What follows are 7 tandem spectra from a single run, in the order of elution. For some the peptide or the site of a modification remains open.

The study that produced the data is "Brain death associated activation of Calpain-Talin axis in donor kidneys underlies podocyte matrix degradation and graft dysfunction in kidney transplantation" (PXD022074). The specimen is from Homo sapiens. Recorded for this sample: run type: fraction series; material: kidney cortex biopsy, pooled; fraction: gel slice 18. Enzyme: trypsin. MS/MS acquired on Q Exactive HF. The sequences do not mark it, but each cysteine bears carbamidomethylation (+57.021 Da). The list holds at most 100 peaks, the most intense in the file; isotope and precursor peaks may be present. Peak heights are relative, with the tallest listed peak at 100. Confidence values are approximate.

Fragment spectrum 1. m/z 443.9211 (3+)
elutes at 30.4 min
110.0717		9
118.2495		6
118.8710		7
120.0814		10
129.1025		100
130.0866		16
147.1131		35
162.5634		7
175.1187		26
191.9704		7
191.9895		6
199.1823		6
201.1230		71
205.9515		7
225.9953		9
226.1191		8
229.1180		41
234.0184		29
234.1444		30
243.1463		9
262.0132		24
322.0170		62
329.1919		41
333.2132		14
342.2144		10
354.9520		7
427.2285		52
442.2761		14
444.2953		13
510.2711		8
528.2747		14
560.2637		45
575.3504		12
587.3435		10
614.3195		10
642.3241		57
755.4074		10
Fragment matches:
147.1131,y1
234.1444,y2
333.2132,y3
575.3504,y5
427.2285,b3
528.2747,b4
642.3241,b5
755.4074,b6
129.1025,y1-18
130.0866,y1-17
510.2711,b4-18
342.2144,internal NKV
Best candidate: [Acetyl]-RIDTNLNKVSK
Conf.: 0.85
Monoisotopic mass: 1328.7412 Da
Intensity explained: 43%
Measured neutral mass: 1328.741 Da

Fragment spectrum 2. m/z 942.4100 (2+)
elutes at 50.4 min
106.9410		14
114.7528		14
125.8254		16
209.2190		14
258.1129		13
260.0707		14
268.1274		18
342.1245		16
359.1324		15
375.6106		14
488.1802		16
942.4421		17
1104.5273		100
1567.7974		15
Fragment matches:
1104.5273,y9
260.0707,b2
359.1324,b3
488.1802,b4
Best candidate: [Acetyl]-GCVEYEPNFSQEVQR
Conf.: 0.40
Measured neutral mass: 1882.805 Da

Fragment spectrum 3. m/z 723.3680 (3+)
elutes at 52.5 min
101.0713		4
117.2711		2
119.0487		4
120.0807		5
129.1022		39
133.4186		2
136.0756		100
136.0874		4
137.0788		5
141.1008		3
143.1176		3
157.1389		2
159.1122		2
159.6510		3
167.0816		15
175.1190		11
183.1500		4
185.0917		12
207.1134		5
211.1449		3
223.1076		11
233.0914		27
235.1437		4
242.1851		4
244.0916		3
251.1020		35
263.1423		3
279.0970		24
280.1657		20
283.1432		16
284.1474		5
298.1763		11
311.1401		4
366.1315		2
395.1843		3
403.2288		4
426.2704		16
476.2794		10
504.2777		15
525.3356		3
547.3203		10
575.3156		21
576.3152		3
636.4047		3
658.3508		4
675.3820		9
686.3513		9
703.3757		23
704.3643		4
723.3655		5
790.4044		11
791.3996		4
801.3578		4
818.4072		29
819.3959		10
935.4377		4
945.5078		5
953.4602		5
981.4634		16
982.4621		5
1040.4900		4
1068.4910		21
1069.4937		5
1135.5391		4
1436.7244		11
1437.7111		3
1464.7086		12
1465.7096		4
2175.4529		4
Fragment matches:
175.1190,y1
403.2288,y3
504.2777,y4
575.3156,y5
703.3757,y6
818.4072,y7
981.4634,y8
1068.4910,y9
1464.7086,y13
945.5078,y17^2+
279.0970,b2
704.3643,b6
801.3578,y7-17
686.3513,b6-18
251.1020,a2
723.3655,parent^3+
167.0816,internal PS-18
183.1500,internal PL-28
185.0917,internal PS
211.1449,internal PL
242.1851,internal LK
244.0916,internal DQ
280.1657,internal PSL-18
298.1763,internal PSL
366.1315,internal SYD
426.2704,internal PSLK
636.4047,internal PSLKPL
101.0713,imm(Q)
136.0756,imm(Y)
137.0788,imm(Y) iso1
576.3152,y5 iso1
982.4621,y8 iso1
1069.4937,y9 iso1
1465.7096,y13 iso1
Best candidate: YDPSLKPLSVSYDQATS[Formyl]LR
Conf.: 0.80
Measured neutral mass: 2167.082 Da

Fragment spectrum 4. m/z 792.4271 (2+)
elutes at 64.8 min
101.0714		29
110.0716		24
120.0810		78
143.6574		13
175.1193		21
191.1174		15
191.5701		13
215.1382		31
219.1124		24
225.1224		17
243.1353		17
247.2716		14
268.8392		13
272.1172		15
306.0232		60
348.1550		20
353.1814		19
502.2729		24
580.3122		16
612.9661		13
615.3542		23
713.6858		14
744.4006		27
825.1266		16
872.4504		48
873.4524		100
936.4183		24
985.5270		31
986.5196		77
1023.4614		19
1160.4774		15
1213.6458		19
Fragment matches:
175.1193,y1
502.2729,y4
615.3542,y5
744.4006,y6
873.4524,y7
986.5196,y8
1213.6458,y10
243.1353,b2
225.1224,b2-18
353.1814,b3-18
580.3122,b5-18
215.1382,a2
101.0714,imm(Q)
Best candidate: ELQNLIQ[Deamidated]ELQQAR
Conf.: 0.95
Monoisotopic mass: 1582.8315 Da
Intensity explained: 47%
Measured neutral mass: 1582.840 Da

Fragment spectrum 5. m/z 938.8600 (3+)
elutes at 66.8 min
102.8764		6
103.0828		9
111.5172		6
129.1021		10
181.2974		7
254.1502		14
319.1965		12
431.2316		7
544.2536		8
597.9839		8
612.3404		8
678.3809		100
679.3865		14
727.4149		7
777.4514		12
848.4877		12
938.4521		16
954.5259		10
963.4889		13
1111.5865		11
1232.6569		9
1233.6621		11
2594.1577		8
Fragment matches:
319.1965,y3
678.3809,y6
777.4514,y7
848.4877,y8
1232.6569,y12
727.4149,b7
954.5259,b9
129.1021,y1-18
1111.5865,b11-17
612.3404,b12-18^2+
431.2316,internal AVPY
679.3865,y6 iso1
1233.6621,y12 iso1
Best candidate: KSQGNVINISSLVGAIGQAQAVPYVATK via the M+1 peak
Conf.: 0.85
Monoisotopic mass: 2812.5447 Da
Intensity explained: 70%
Measured neutral mass: 2813.558 Da (M+1 peak)

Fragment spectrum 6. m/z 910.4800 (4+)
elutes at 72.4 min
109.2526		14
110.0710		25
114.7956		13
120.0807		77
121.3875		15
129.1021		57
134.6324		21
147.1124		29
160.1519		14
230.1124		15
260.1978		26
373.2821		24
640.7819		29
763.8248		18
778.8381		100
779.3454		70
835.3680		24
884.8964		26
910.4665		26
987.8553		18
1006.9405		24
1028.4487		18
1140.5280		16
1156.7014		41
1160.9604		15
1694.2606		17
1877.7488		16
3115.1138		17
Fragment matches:
147.1124,y1
260.1978,y2
373.2821,y3
1156.7014,y10
987.8553,y25^3+
1028.4487,b9
640.7819,b11^2+
778.8381,b13^2+
835.3680,b14^2+
884.8964,b15^2+
129.1021,y1-18
230.1124,internal TQ
110.0710,imm(H)
120.0807,imm(F)
779.3454,b13^2+ iso1
Best candidate: ASFEELHDVDHFEIVENLTQKDNVLTQIILK via the M+1 peak
Conf.: 0.65
Next best: ASFEELHDVDHFEIVEN[Deamidated]LTQKDNVLTQIILK - 0.25
Either deamidation, or the instrument picked a heavier isotope.
Measured neutral mass: 3637.891 Da (M+1 peak)

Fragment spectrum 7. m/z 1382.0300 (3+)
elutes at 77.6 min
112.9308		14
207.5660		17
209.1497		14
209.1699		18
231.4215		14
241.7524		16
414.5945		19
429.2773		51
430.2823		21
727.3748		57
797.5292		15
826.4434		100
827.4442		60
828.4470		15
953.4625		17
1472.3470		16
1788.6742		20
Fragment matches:
727.3748,y5
826.4434,y6
827.4442,y6 iso1
828.4470,y6 iso2
Best candidate: LFWVWLLVAGTQGVNDGDM[Oxidation]RLADGGATNQGRVEIFYR via the M+3 peak
Conf.: 0.25
Next best: LFWVWLLVAGTQGVNDGDM[Oxidation]RLADGGATN[Deamidated]QGRVEIFYR via the M+2 peak - 0.10; LFWVWLLVAGTQGVN[Deamidated]DGDM[Oxidation]RLADGGATNQGRVEIFYR via the M+2 peak - 0.05; LFW[Oxidation]VWLLVAGTQGVNDGDMRLADGGATNQGRVEIFYR via the M+3 peak - 0.05
Measured neutral mass: 4143.068 Da (M+3 peak)